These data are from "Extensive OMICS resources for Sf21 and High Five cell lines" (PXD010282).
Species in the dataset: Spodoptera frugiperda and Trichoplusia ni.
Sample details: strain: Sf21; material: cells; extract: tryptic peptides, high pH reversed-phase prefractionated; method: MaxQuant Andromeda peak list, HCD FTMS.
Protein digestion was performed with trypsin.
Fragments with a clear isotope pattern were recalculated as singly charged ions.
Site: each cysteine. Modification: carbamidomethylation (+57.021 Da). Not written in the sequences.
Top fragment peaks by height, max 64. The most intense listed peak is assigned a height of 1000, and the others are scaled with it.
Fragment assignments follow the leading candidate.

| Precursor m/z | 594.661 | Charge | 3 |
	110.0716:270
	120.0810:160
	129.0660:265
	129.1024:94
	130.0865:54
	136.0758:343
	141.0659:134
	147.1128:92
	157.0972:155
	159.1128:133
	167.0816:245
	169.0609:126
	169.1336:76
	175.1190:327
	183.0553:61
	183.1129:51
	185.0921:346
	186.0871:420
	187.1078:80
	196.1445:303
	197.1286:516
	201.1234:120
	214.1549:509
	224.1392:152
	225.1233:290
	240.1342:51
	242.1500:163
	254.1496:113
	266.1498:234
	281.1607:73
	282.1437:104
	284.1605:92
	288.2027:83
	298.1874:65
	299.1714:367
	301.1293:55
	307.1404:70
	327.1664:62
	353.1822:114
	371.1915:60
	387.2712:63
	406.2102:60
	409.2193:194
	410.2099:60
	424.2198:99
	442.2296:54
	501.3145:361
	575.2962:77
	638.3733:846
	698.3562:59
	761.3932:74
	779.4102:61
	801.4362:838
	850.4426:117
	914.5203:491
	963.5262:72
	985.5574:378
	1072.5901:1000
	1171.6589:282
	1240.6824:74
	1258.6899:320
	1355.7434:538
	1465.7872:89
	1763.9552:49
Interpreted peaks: 175.1190 y(1), 288.2027 y(2), 387.2712 y(3), 501.3145 y(4), 638.3733 y(5), 801.4362 y(6), 914.5203 y(7), 985.5574 y(8), 1072.5901 y(9), 1171.6589 y(10), 1258.6899 y(11), 1355.7434 y(12), 242.1500 b(2), 299.1714 b(3), 698.3562 b(13)^2, 1240.6824 y(11)-H2O, 1465.7872 y(13)-H2O, 224.1392 b(2)-H2O, 225.1233 b(2)-NH3, 281.1607 b(3)-H2O, 282.1437 b(3)-NH3, 409.2193 b(4)-H2O, 779.4102 b(8)-H2O, 850.4426 b(9)-H2O, 963.5262 b(10)-H2O, 214.1549 a(2), 157.0972 int(PS-CO), 159.1128 int(SV-CO), 167.0816 int(PS-H2O), 185.0921 int(PS), 186.0871 int(GQ), 187.1078 int(SV), 266.1498 int(PSV-H2O), 284.1605 int(PSV), 301.1293 int(YH), 371.1915 int(PSVS), 442.2296 int(PSVSA), 110.0716 immonium H, 136.0758 immonium Y
Suggested sequence: QLGQPSVSALYHNVLR [near certain, 99%]
PTMs: none | Chemical formula: C79H128N24O23 | Calculated monoisotopic mass: 1780.9584 Da | Explained intensity: 78% | Bonds covered: 14 of 15 | Observed mass: 1780.961 Da | Residues whose order the peaks leave open: Q1-L2